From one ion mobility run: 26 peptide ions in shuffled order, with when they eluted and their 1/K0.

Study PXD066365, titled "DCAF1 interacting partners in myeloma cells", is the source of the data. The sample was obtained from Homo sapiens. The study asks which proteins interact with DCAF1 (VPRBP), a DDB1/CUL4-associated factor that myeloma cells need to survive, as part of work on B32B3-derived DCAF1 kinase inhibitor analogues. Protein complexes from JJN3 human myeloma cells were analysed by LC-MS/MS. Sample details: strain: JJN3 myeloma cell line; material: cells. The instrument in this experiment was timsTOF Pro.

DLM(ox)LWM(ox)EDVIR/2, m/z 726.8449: 109.3 min, 1/K0 1.037
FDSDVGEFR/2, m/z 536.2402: 58.3 min, 1/K0 0.844
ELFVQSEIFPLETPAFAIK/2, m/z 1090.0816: 111.5 min, 1/K0 1.249
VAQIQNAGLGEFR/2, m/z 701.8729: 67.7 min, 1/K0 0.973
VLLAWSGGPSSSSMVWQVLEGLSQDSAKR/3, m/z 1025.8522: 113.0 min, 1/K0 1.163
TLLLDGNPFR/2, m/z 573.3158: 89.0 min, 1/K0 0.886
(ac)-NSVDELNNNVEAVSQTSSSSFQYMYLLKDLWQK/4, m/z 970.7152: 111.7 min, 1/K0 1.031
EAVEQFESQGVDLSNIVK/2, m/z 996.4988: 92.6 min, 1/K0 1.151
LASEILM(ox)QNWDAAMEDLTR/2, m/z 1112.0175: 108.1 min, 1/K0 1.239
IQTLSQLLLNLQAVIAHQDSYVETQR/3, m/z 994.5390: 115.7 min, 1/K0 1.019
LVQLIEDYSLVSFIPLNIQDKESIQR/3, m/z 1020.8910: 111.3 min, 1/K0 1.066
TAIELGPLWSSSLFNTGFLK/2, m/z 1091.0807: 114.3 min, 1/K0 1.261
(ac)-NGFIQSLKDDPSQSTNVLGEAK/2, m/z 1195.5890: 92.8 min, 1/K0 1.265
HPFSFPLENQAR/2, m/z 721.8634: 66.6 min, 1/K0 0.980
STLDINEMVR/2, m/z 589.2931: 70.5 min, 1/K0 0.888
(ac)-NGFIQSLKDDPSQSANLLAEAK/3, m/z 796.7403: 98.6 min, 1/K0 1.027
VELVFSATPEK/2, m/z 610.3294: 70.0 min, 1/K0 0.901
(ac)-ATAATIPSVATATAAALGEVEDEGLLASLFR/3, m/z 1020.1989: 119.2 min, 1/K0 1.304
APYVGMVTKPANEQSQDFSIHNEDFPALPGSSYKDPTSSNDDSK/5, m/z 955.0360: 87.9 min, 1/K0 1.072
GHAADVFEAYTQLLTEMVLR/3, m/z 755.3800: 118.2 min, 1/K0 0.922
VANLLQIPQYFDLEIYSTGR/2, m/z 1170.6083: 113.3 min, 1/K0 1.277
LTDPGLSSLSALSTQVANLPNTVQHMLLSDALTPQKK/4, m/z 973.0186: 116.2 min, 1/K0 1.155
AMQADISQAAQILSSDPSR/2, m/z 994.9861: 90.3 min, 1/K0 1.170
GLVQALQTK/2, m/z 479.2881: 52.5 min, 1/K0 0.815
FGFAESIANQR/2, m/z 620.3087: 67.7 min, 1/K0 0.909
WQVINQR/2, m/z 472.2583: 47.1 min, 1/K0 0.816